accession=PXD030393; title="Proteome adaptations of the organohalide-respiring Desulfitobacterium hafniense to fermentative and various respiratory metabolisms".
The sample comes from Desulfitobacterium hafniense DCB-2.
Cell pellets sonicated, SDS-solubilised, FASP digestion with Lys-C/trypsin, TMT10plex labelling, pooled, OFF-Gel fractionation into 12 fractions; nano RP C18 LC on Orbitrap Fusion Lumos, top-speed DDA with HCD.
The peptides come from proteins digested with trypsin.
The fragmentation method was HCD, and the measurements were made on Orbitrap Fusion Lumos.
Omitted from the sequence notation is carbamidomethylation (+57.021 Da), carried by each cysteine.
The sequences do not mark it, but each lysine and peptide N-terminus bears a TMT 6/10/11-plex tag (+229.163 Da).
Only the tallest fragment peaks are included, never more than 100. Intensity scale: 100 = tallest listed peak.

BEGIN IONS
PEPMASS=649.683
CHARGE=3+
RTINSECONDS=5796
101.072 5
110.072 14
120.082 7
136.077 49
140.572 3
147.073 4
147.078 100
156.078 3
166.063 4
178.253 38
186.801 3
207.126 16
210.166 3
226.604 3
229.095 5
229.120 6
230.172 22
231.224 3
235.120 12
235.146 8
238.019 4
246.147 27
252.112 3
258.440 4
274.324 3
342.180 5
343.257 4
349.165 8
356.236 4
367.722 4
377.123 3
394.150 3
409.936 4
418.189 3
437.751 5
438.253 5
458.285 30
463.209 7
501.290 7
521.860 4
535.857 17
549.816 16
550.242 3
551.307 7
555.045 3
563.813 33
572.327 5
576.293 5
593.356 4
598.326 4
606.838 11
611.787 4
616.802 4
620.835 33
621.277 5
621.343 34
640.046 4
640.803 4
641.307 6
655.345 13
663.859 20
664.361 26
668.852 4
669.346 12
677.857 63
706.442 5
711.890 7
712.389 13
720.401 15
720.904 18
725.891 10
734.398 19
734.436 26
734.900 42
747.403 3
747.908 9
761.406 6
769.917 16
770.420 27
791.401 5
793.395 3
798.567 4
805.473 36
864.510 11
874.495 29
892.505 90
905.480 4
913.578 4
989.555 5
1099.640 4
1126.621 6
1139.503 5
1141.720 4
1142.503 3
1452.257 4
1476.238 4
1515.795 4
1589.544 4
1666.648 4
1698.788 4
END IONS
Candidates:
1. LDYLASPHNNLAYVQ: high, 99%
Calculated monoisotopic mass: 1946.0101 Da
Explained intensity: 64%
Backbone bonds with an ion: 13 of 14
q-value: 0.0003
Source protein: NADH-quinone oxidoreductase subunit D (nuoD, Q24UB8)
Location: 71-85
Peptide ends: one end was not made by the enzyme
Residues whose order the peaks leave open: Y3-L4
Annotated peaks: y1 +Q = 147.078, y2 +V = 246.147, b1 +L = 343.257, b2 +D = 458.285, b4 +YL = 734.436, b5 +A = 805.473, b6 +S = 892.505, b7 +P = 989.555, b8 +H = 1126.621, b8^2 = 563.813, b9^2 +N = 620.835, b10^2 +N = 677.857, b11^2 +L = 734.398, b12^2 +A = 769.917, y2-17 = 229.120, b6-18 = 874.495, b10-18^2 = 668.852, b10-17^2 = 669.346, b11-17^2 = 725.891, b12-17^2 = 761.406, a3 = 593.356, a4 = 706.442, a6 = 864.510, internal PH-28 = 207.126, internal NN = 229.095, internal PH = 235.120, internal HN = 252.112, internal NNL = 342.180, internal PHN = 349.165, internal PHNN = 463.209, internal PHNNL = 576.293, Imm-Q = 101.072, Imm-H = 110.072, Imm-Y = 136.077, tag ion = 230.172, b9^2 isotope = 621.343, b12^2 isotope = 770.420